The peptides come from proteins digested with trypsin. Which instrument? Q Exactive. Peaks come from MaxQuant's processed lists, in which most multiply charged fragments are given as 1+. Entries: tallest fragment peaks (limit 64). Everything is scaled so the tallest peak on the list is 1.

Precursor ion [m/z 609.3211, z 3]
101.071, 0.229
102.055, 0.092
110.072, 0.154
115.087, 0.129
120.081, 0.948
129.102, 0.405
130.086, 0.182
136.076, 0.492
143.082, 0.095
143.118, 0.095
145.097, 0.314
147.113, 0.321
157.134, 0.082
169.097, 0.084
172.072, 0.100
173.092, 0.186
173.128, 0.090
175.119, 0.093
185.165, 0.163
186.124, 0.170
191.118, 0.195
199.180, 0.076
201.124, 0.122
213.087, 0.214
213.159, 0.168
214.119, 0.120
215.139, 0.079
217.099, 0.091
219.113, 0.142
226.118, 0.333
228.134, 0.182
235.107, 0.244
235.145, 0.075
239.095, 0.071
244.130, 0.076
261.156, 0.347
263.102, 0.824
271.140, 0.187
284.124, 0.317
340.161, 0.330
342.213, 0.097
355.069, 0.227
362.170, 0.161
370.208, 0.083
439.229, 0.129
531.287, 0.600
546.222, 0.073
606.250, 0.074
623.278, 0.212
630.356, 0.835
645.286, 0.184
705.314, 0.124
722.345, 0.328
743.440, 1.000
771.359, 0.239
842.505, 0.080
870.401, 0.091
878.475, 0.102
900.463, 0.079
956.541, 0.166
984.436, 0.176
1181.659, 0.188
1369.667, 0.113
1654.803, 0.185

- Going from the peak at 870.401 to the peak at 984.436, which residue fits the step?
  Delta = 114.035; match: asparagine (N) (residue mass 114.043).

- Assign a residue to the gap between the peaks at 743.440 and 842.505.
  That is a gap of 99.065, so it matches valine (V) (residue mass 99.068).

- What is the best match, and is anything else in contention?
  FDVPDAPQNVIVGNVNK (99%)

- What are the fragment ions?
  147.113 [y1] | 261.156 [y2] | 531.287 [y5] | 630.356 [y6] | 743.440 [y7] | 842.505 [y8] | 1181.659 [y11] | 263.102 [b2] | 362.170 [b3] | 645.286 [b6] | 870.401 [b8] | 984.436 [b9] | 129.102 [y1-H2O] | 130.086 [y1-NH3] | 244.130 [y2-NH3] | 342.213 [y3-H2O] | 235.107 [a2] | 169.097 [int(AP)] | 172.072 [int(GN)] | 185.165 [int(VI-CO)] | 186.124 [int(NV-CO)] | 213.087 [int(PD)] | 213.159 [int(VI)] | 214.119 [int(NV)] | 226.118 [int(PQ)] | 271.140 [int(VGN)] | 284.124 [int(PDA)] | 340.161 [int(PQN)] | 370.208 [int(VGNV)] | 439.229 [int(PQNV)] | 623.278 [int(PDAPQN)] | 101.071 [immonium Q] | 120.081 [immonium F]

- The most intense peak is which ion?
  m/z 743.440 is assigned as y7, that is, the last 7 residues (IVGNVNK), charge 1+.

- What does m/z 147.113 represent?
  The m/z 147.113 peak is y1, meaning the last residue (K), charge 1+.

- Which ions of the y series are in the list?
  y1, y2, y5, y6, y7, y8 and y11.

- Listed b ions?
  b2, b3, b6, b8 and b9.